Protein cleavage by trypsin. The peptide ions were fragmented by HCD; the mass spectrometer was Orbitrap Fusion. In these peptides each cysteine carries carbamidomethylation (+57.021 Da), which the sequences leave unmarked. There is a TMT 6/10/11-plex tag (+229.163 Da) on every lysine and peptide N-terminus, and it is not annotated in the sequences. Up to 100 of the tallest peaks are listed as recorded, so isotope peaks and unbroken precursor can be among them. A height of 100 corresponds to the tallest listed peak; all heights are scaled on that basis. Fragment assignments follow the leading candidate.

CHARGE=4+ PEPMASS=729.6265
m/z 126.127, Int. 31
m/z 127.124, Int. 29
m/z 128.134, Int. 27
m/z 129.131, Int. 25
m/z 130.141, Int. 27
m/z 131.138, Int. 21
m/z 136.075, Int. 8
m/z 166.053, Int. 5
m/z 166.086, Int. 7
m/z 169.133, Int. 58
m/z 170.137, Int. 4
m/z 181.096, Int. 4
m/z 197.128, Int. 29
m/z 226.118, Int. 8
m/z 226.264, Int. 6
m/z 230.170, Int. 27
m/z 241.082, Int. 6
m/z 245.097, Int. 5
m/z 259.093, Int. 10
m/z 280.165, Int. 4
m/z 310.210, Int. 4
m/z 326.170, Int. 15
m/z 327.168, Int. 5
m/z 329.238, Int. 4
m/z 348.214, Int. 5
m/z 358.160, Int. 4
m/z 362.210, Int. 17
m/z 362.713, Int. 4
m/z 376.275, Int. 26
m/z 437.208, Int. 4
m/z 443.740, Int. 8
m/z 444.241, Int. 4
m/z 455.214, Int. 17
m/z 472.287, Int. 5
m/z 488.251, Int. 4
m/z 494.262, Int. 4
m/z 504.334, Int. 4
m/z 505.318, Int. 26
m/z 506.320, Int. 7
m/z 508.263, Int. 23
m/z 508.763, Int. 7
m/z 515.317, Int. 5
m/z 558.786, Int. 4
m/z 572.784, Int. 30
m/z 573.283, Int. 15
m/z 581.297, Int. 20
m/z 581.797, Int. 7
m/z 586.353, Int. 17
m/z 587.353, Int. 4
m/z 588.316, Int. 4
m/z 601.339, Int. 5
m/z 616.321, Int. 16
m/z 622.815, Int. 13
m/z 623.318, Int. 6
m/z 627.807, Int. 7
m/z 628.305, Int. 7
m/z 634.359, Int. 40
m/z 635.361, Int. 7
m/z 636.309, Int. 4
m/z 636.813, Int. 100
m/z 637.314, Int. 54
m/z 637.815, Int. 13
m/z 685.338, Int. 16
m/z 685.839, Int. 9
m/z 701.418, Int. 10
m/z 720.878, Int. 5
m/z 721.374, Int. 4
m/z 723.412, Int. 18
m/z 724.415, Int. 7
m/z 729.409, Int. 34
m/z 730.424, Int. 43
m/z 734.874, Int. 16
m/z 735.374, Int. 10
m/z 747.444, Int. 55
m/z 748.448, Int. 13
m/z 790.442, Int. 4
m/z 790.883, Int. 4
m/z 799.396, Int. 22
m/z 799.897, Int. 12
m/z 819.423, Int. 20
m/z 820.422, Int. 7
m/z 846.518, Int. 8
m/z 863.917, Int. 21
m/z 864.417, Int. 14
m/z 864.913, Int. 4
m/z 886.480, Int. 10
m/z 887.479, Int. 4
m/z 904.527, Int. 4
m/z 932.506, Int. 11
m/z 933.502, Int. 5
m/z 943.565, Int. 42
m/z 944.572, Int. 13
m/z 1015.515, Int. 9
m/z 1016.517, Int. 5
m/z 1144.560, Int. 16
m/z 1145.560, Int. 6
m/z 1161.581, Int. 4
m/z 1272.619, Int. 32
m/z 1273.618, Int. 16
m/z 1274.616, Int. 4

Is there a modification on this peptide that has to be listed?
Yes, it has oxidation on M14.

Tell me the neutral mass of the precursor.
2914.477 Da, calculated as (m/z − 1.00728) × 4.

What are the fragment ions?
376.275 = y1; 505.318 = y2; 634.359 = y3; 747.444 = y4; 846.518 = y5; 943.565 = y6; 472.287 = y6^2; 329.238 = b1; 515.317 = b2; 586.353 = b3; 723.412 = b4; 362.210 = b4^2; 886.480 = b5; 443.740 = b5^2; 1015.515 = b6; 508.263 = b6^2; 1144.560 = b7; 572.784 = b7^2; 1272.619 = b8; 636.813 = b8^2; 685.338 = b9^2; 734.874 = b10^2; 799.396 = b11^2; 863.917 = b12^2; 627.807 = b8-H2O^2; 790.883 = b11-NH3^2; 169.133 = int PV-CO; 197.128 = int PV; 226.118 = int QP; 241.082 = int EE-H2O; 245.097 = int M[+15.9949]P; 259.093 = int EE; 310.210 = int PVL; 326.170 = int PVE; 358.160 = int VEE; 455.214 = int PVEE; 136.075 = imm. Y; 230.170 = tag ion; 126.127 = tag reporter; 127.124 = tag reporter; 128.134 = tag reporter; 129.131 = tag reporter; 130.141 = tag reporter; 131.138 = tag reporter; 170.137 = int PV-CO iso1; 362.713 = b4^2 iso1; 444.241 = b5^2 iso1; 506.320 = y2 iso1; 508.763 = b6^2 iso1; 573.283 = b7^2 iso1; 587.353 = b3 iso1; 628.305 = b8-H2O^2 iso1; 635.361 = y3 iso1; 637.314 = b8^2 iso1; 637.815 = b8^2 iso2; 685.839 = b9^2 iso1; 724.415 = b4 iso1; 735.374 = b10^2 iso1; 748.448 = y4 iso1; 799.897 = b11^2 iso1; 864.417 = b12^2 iso1; 864.913 = b12^2 iso2; 887.479 = b5 iso1; 944.572 = y6 iso1; 1016.517 = b6 iso1; 1145.560 = b7 iso1; 1273.618 = b8 iso1; 1274.616 = b8 iso2

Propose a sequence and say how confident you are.
VWAHYEEQPVEEVM[+15.9949]PVLEEK (0.99)

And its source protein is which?
Staphylococcal nuclease domain-containing protein 1 (SND1, Q7KZF4), residues 657 to 676.

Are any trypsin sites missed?
Zero missed sites.

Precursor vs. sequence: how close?
Computed m/z 729.6280, giving -2.0 ppm error.